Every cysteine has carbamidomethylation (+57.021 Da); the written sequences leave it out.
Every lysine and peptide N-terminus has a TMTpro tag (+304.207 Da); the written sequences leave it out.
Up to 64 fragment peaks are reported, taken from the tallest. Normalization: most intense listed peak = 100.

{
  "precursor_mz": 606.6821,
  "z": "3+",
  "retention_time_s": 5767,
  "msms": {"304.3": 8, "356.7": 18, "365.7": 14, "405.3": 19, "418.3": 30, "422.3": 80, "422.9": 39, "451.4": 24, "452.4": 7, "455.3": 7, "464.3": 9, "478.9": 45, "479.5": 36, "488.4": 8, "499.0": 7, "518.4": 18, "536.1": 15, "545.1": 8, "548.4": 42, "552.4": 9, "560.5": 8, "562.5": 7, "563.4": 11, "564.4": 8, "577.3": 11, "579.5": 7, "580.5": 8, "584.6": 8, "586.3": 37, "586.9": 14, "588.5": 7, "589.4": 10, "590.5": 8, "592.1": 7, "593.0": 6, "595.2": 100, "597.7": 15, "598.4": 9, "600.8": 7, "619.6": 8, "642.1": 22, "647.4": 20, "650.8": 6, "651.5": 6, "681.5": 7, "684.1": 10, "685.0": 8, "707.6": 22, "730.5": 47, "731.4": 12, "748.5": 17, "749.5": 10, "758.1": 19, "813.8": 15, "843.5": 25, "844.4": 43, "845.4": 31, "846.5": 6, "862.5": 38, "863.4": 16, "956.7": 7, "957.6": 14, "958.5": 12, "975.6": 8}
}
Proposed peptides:
  IPSQLLNTELTER, confident, 99%
PTMs: only the fixed ones
Calculated mass: 1817.0219 Da
Matched intensity: 39%
Backbone bonds with an ion: 9 of 12
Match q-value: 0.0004
From protein: Peroxidasin (Pxdn, A0A0G2JWB6)
Location: 1127-1139
Organism: Rattus norvegicus
Observed mass: 1817.024 Da
Stretches of unproven order: P2-Q4, E12-R13
Ions assigned: 304.3 [y2], 405.3 [y3], 418.3 [b1], 478.9 [b6^2], 488.4 [y8^2], 518.4 [y4], 545.1 [y9^2], 586.3 [b8^2], 642.1 [b9-18^2], 647.4 [y5], 707.6 [b10^2], 730.5 [b4], 731.4 [b4 M+1], 748.5 [y6], 749.5 [y6 M+1], 758.1 [b11^2], 843.5 [b5], 862.5 [y7], 863.4 [y7 M+1], 956.7 [b6], 957.6 [y8-18], 975.6 [y8]

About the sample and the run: The origin of the sample is Rattus norvegicus. Conditions of this sample: material: neurointermediate lobe of pituitary; strain: Sprague Dawley; fraction: 10. The digestion used trypsin. How were the spectra acquired? On Orbitrap Fusion Lumos, using CID. MS2 resolution: low (0.5 m/z tolerance).